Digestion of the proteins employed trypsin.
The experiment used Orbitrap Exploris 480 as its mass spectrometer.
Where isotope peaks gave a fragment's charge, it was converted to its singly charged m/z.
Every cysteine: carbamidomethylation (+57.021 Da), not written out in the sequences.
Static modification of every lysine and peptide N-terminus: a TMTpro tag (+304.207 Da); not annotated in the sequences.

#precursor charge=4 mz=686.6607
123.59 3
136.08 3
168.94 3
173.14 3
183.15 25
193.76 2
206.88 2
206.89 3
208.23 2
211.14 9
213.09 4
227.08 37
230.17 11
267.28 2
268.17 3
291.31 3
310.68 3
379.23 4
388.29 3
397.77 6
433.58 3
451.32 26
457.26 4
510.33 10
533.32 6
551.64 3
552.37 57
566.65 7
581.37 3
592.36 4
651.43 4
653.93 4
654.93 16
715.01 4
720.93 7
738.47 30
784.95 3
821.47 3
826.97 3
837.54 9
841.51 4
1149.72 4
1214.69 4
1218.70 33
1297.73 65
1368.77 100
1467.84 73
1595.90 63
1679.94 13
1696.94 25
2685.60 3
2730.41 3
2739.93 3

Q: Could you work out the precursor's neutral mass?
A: Result 2742.614 Da; calc: (m/z − 1.00728) × 4.

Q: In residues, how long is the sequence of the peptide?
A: It contains 18 residues.

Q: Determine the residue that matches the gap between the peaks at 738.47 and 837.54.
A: Gap of 99.07 observed, consistent with residue mass 99.07 for valine (V).

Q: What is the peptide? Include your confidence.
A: GKPAGYDAVQTPIVSVTK
Confidence: secure

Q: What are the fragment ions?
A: 451.32 (y1); 552.37 (y2); 651.43 (y3); 738.47 (y4); 837.54 (y5); 397.77 (b2^2); 510.33 (b5^2); 1297.73 (b7); 1368.77 (b8); 1467.84 (b9); 1595.90 (b10); 1696.94 (b11); 183.15 (int(PI-28)); 211.14 (int(PI)); 136.08 (imm Y)

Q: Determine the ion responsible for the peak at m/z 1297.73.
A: The annotation at m/z 1297.73 is b7, which stands for the first 7 residues (GKPAGYD), charge 1+.

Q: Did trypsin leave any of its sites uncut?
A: Missed cleavages: none.

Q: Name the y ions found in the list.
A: y1, y2, y3, y4 and y5.

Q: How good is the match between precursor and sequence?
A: By calculation the m/z is 686.6598, which means an error of +1.3 ppm.